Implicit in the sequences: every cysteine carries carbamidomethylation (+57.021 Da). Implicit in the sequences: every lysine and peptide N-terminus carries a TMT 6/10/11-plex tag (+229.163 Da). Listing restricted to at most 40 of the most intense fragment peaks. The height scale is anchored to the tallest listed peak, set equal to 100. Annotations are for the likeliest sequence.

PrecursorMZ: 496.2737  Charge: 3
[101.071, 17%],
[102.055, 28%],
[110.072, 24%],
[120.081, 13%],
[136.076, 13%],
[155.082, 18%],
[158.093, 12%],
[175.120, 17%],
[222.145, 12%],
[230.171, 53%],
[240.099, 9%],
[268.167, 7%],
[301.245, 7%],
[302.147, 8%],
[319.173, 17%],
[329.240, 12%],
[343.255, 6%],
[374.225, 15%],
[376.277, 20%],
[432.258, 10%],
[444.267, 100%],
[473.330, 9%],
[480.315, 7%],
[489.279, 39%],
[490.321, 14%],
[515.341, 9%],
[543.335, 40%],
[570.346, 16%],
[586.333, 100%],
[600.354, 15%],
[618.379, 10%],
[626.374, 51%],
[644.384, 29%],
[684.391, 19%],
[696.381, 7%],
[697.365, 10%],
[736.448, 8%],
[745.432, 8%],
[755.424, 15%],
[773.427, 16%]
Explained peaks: Q immonium = 101.071 | E immonium = 102.055 | internal-PG = 155.082 | y1-NH3+ = 158.093 | y1+ = 175.120 | tag ion = 230.171 | internal-PGL = 268.167 | a1+ = 301.245 | y3-NH3+ = 302.147 | y3+ = 319.173 | b1+ = 329.240 | y4+ = 432.258 | b2+ = 444.267 | y5+ = 489.279 | a3+ = 515.341 | b3+ = 543.335 | y6+ = 586.333 | b4-H2O+ = 626.374 | b4+ = 644.384 | y7-H2O+ = 696.381 | y7-NH3+ = 697.365 | a5+ = 745.432 | b5+ = 773.427
Call: VDVTEQPGLSGR, secure
Modifications: only the fixed ones | Chemical formula: C60[13C]4H108N17[15N]O22 | Calculated monoisotopic mass: 1485.7990 Da | Share of listed intensity explained: 73% | Bonds covered: 10 of 11 | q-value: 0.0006 | Protein: Thioredoxin-related transmembrane protein 1 (TMX1, Q9H3N1) | Residues: 83-94 | Taxon: Homo sapiens

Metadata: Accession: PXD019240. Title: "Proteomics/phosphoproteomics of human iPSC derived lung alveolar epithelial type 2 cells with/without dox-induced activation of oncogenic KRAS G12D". The material is from Homo sapiens. Conditions of this sample: strain: iPSC line with NKX2-1 GFP and SFTPC tdTomato reporters; material: iPSC-derived alveolar epithelial type 2 cells; genotype: doxycycline-inducible KRAS G12D in AAVS1; extract: whole proteome; tmt mix: doxycycline vs vehicle. Proteins were proteolysed with trypsin. Tandem mass spectra were obtained on Q Exactive HF-X. Note that fragments of known charge are reported as if singly charged.